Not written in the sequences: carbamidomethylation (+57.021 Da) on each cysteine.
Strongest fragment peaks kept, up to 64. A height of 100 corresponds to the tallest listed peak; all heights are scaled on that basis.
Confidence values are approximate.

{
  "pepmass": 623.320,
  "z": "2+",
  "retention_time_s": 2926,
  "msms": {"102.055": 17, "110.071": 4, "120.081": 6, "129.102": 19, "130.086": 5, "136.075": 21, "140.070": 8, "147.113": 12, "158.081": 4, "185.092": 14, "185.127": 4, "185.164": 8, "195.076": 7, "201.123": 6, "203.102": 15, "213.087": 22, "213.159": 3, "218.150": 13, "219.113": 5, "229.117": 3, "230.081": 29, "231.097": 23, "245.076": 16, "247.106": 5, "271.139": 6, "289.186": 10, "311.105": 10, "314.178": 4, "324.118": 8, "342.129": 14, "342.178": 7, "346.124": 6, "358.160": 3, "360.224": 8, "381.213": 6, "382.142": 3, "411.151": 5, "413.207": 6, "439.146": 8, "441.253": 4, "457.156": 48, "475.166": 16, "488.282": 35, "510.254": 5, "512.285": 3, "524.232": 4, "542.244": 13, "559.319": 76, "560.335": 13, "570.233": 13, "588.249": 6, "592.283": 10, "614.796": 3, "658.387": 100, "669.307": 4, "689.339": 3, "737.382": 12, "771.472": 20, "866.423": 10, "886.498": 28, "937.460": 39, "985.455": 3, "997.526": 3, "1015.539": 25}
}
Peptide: ETEDIVAGAAAAK - 0.99
Mods: none
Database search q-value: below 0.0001
Observed mass: 1244.625 Da
Fragment annotation: 147.11: y1 +K | 218.15: y2 +A | 289.19: y3 +A | 360.22: y4 +A | 488.28: y6 +GA | 559.32: y7 +A | 658.39: y8 +V | 771.47: y9 +I | 886.50: y10 +D | 1015.54: y11 +E | 231.10: b2 +ET | 475.17: b4 +ED | 588.25: b5 +I | 129.10: y1-H2O | 130.09: y1-NH3 | 201.12: y2-NH3 | 997.53: y11-H2O | 213.09: b2-H2O | 342.13: b3-H2O | 457.16: b4-H2O | 570.23: b5-H2O | 669.31: b6-H2O | 102.06: a1 | 203.10: a2 | 185.16: int. IV-CO | 213.16: int. IV | 229.12: int. DI | 245.08: int. ED | 271.14: int. AGAA | 346.12: int. TED | 358.16: int. EDI
Probable co-eluting peptide: YM(ox)AEGAVEYAK [z=2] - 311.11: b2 | 381.21: y3 | 382.14: b3 | 510.25: y4 | 737.38: y7 | 866.42: y8 | 937.46: y9

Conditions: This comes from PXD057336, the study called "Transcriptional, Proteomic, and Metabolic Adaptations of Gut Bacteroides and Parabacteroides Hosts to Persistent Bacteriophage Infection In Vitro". For digestion, trypsin was used. Instrument used: Orbitrap Exploris 480. Fragmentation used: HCD.